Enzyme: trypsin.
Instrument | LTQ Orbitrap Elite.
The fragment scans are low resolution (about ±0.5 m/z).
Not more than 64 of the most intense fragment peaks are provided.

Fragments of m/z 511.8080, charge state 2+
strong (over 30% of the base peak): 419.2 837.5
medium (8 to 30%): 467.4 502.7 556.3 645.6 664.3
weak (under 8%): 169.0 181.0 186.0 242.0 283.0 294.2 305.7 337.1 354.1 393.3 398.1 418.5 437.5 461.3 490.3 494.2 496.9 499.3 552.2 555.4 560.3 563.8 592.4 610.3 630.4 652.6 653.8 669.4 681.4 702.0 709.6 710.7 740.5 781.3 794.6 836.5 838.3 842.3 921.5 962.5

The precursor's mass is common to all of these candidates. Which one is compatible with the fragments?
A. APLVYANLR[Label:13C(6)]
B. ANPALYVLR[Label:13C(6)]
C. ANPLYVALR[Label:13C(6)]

B, peptide ANPALYVLR[Label:13C(6)].

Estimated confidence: very strong, 99%
Assigned peaks:
mz,ion
419.2,y(7)++
837.5,y(7)
502.7,parent-H2O++
556.3,y(4)
467.4,b(5) or y(8)-H2O++
669.4,y(5)
186.0,b(2)
393.3,y(3)
354.1,b(4)
630.4,b(6)
169.0,b(2)-NH3
740.5,y(6)
294.2,y(2)
842.3,b(8)
838.3,y(7) M+1